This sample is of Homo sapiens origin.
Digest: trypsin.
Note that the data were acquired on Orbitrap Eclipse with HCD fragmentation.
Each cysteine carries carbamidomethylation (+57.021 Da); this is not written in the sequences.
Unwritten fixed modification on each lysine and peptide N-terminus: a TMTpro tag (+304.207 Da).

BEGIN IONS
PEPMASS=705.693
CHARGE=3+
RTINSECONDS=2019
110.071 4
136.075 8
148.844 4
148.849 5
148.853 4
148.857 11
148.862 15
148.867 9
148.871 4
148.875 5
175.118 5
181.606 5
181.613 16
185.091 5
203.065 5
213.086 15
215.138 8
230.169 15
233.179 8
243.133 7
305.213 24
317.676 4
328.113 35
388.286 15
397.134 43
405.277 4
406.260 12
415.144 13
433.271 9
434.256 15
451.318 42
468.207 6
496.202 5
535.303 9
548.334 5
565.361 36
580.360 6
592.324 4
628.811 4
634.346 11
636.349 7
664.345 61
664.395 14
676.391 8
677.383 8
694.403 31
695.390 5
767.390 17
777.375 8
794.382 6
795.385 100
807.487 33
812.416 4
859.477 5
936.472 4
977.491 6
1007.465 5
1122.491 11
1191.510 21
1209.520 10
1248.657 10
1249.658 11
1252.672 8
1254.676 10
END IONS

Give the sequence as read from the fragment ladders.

Precursor m/z 705.693 at 3+ works out to 2114.057 Da neutral mass.

y series | from C-terminus | start H2O + H+ (19.018):
y1 451.318: +432.300 = K(+304.21)
y2 565.361: +114.043 = N
y3 694.403: +129.042 = E
y4 807.487: +113.084 = L/I
Last y ion to MH+: 1307.58 = a gap of unknown composition

b fragments, read from the N-terminus, starting with one proton (1.007):
b1 406.260: +405.253 = T with the terminal +304.21
b2 535.303: +129.043 = E
b3 664.345: +129.042 = E
b4 795.385: +131.040 = M
b6 1007.465: +212.080 = a gap, perhaps D + P
b7 1122.491: +115.026 = D
b8 1209.520: +87.029 = S

Joining the ladders at b 1209.520 and y 807.487: 99.06 = V

Reading, N- to C-terminus: TEEM[gap 212.080]DSVLENK (unresolved stretches are given as masses). L stands for leucine or isoleucine, which have the same mass.

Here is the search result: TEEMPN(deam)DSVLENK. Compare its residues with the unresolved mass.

- PN(deam): calculated 212.080, observed 212.080
Peptide mass: 2114.070 Da (calculated).

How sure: 0.95
Assignments:
451.318 y1
565.361 y2
694.403 y3
807.487 y4
406.260 b1
535.303 b2
664.345 b3
795.385 b4
1007.465 b6
1122.491 b7
1209.520 b8
548.334 y2-NH3
676.391 y3-H2O
677.383 y3-NH3
777.375 b4-H2O
1191.510 b8-H2O
636.349 a3
767.390 a4
185.091 PN(deam)-CO internal
203.065 DS internal
213.086 PN(deam) internal
215.138 LE-CO internal
243.133 LE internal
328.113 PN(deam)D internal
415.144 PN(deam)DS internal
305.213 whole tag